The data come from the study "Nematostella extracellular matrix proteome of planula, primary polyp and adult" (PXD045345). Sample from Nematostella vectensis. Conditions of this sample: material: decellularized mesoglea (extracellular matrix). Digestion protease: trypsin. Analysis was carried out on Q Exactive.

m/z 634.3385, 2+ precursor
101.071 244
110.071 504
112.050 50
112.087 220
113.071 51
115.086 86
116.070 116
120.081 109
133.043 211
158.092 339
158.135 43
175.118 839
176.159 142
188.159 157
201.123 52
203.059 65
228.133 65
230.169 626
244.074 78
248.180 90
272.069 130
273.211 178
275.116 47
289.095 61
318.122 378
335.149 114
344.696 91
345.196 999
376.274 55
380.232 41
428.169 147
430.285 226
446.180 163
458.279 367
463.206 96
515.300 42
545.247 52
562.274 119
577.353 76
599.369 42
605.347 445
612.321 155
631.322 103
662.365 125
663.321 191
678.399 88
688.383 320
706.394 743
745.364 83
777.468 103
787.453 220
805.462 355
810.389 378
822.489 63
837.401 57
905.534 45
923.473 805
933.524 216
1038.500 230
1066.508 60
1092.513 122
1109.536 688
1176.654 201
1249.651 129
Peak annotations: 345.196: b1 | 175.118: y1 | 923.473: y7 | 706.394: b4 | 230.169: intact tag | 605.347: b3 | 318.122: y2-NH3 | 810.389: y6 | 458.279: b2 | 805.462: b5 | 158.092: y1-NH3 | 688.383: b4-H2O | 101.071: immonium Q | 430.285: a2 | 112.087: immonium R-NH3 | 787.453: b5-H2O | 933.524: b6 | 133.043: immonium C(cam) | 663.321: y5 | 446.180: y3-NH3 | 562.274: y4 | 335.149: y2 | 120.081: immonium F | 777.468: a5 | 463.206: y3 | 678.399: a4 | 577.353: a3 | 228.133: int VQ | 289.095: int QC(+57.02) | 201.123: int TV | 545.247: y4-NH3
Top candidate: (+229.16)-DIFTVQC(+57.02)R, probability 99%
PTMs: a TMT 6/10/11-plex tag on the N-terminus and carbamidomethylation on C7; Mass error: +2.4 ppm; Bonds covered: 7 of 7; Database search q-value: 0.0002; Protein's organism: Nematostella vectensis; Observed mass: 1266.662 Da; Order taken from the database: none